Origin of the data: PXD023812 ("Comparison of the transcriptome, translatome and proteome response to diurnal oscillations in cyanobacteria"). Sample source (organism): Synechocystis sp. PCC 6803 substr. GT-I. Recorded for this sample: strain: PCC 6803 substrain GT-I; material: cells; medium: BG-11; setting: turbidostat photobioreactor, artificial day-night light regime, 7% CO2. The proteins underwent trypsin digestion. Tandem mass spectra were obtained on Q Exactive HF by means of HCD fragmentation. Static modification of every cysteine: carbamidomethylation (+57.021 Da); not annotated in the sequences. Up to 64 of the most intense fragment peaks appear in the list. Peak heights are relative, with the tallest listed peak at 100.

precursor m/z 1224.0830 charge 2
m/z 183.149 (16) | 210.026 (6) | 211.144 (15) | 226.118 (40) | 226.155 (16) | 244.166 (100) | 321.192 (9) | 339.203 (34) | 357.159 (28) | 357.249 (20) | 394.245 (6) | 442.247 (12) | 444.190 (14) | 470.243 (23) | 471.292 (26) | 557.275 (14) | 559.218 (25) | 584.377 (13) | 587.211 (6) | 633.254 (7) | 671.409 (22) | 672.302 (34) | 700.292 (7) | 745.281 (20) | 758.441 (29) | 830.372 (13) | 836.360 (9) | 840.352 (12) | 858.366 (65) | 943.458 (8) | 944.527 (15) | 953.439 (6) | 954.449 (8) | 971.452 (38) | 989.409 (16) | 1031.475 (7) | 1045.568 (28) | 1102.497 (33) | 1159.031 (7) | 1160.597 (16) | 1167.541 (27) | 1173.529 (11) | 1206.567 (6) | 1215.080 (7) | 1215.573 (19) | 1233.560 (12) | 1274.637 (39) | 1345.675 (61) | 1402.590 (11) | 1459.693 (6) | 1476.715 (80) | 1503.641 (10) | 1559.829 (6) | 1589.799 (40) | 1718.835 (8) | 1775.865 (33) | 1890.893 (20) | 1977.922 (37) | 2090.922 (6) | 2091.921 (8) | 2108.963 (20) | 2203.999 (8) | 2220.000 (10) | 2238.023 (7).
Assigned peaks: [(244.166, "y2 +PK"), (357.249, "y3 +L"), (471.292, "y4 +N"), (584.377, "y5 +L"), (671.409, "y6 +S"), (758.441, "y7 +S"), (944.527, "y8 +W"), (1045.568, "y9 +T"), (1160.597, "y10 +D"), (1274.637, "y11 +N"), (1345.675, "y12 +A"), (1476.715, "y13 +M"), (1589.799, "y14 +I"), (1718.835, "y15 +E"), (1775.865, "y16 +G"), (1890.893, "y17 +D"), (1977.922, "y18 +S"), (2108.963, "y19 +M"), (1167.541, "y21++ +PQ"), (211.144, "b2 +LP"), (339.203, "b3 +Q"), (470.243, "b4 +M"), (557.275, "b5 +S"), (672.302, "b6 +D"), (858.366, "b8 +GE"), (971.452, "b9 +I"), (1102.497, "b10 +M"), (1173.529, "b11 +A"), (1402.590, "b13 +ND"), (1503.641, "b14 +T"), (2090.922, "b19"), (2203.999, "b20 +L"), (226.155, "y2-H2O"), (1459.693, "y13-NH3"), (2091.921, "y19-NH3"), (2220.000, "y20-NH3"), (1159.031, "y21-NH3++"), (321.192, "b3-H2O"), (840.352, "b8-H2O"), (953.439, "b9-H2O"), (183.149, "a2"), (442.247, "a4"), (830.372, "a8"), (943.458, "a9"), (1215.080, "p-H2O++"), (1215.573, "p-NH3++"), (226.118, "internal PQ"), (357.159, "internal PQM"), (444.190, "internal PQMS"), (559.218, "internal PQMSD")]
Best match: LPQMSDGEIMANDTWSSLNLPK
Certainty: 0.99
Formula: C105H167N27O36S2 | Monoisotopic mass: 2446.1508 Da | Error: +0.2 ppm | Bonds covered: 20 of 21 | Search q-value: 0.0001 | Source protein: Sll1033 protein (sll1033, P72756) | Residues: 146-167 | Neutral mass: 2446.151 Da | Order not fixed by the main ion series: P21-K22